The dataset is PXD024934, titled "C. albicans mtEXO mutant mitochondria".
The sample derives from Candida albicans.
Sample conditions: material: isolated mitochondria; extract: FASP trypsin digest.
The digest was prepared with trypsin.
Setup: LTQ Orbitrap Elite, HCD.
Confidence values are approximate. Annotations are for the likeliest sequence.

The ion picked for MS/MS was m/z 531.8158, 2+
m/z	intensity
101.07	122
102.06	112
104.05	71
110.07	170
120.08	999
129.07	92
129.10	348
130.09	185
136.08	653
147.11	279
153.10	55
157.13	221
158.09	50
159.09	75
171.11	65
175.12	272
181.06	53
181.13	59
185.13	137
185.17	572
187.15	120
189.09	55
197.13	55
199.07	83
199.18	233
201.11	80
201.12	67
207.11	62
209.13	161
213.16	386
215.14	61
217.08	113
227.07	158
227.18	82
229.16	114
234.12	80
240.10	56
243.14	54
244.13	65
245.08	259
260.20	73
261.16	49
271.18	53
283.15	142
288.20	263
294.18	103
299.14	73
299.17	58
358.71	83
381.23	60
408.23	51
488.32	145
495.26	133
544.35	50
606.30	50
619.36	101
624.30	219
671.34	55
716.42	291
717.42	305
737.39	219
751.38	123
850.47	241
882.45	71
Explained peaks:
147.11 y1 +K
294.18 y2 +F
408.23 y3 +N
495.26 y4 +S
624.30 y5 +E
737.39 y6 +I
850.47 y7 +L
213.16 b2 +VL
129.10 y1-H2O
130.09 y1-NH3
606.30 y5-H2O
185.17 a2
102.06 imm(E)
120.08 imm(F)
Best hit: VLLIESNFK [0.99]
Molecular formula: C50H83N11O14; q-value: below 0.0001; Protein match: Glutathione reductase (GLR1, Q59NQ5); Order taken from the database: V1-L2